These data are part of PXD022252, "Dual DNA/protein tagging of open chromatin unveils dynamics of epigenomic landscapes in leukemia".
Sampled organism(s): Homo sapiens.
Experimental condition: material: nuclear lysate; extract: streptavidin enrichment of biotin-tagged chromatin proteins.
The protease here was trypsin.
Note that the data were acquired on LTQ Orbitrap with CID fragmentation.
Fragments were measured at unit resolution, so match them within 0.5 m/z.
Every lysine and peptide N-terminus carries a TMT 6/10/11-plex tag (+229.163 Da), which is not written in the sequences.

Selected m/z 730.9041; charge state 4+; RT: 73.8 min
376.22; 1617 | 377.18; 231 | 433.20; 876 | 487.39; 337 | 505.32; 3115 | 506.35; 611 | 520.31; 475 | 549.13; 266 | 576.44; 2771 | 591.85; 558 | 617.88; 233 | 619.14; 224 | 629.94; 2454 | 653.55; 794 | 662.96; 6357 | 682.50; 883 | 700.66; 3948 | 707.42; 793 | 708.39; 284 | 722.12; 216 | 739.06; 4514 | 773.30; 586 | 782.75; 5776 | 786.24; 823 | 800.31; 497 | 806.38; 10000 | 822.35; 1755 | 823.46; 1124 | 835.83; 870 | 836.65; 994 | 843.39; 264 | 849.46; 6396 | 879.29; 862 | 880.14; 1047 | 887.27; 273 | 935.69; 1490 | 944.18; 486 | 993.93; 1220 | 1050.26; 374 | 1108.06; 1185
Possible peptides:
#1 RLEGELVAHEPAIQNVLDMAEK - 99%
PTMs: only the fixed ones
Theoretical neutral mass: 2919.5894 Da
Precursor error: -0.7 ppm
Cleavages seen: 10 of 21
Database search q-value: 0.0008
From protein: Spectrin alpha chain, erythrocytic 1 (SPTA1, P02549)
Residues: 1757-1778
Stretches of unproven order: R1-H9, P11-Q14
Annotation:
376.22 y1+
377.18 y1+ 13C
487.39 y2-H2O+
505.32 y2+
506.35 y2+ 13C
576.44 y3+
617.88 b9++
662.96 b16+++
682.50 b10++
700.66 b17+++
707.42 y4+
708.39 y4+ 13C
739.06 b18+++
782.75 b19+++
806.38 b20+++
822.35 y5+
823.46 y5+ 13C
849.46 b21+++
887.27 b14++
935.69 y6+ or b15-NH3++
944.18 b15++
993.93 b16++
1050.26 b17++
1108.06 b18++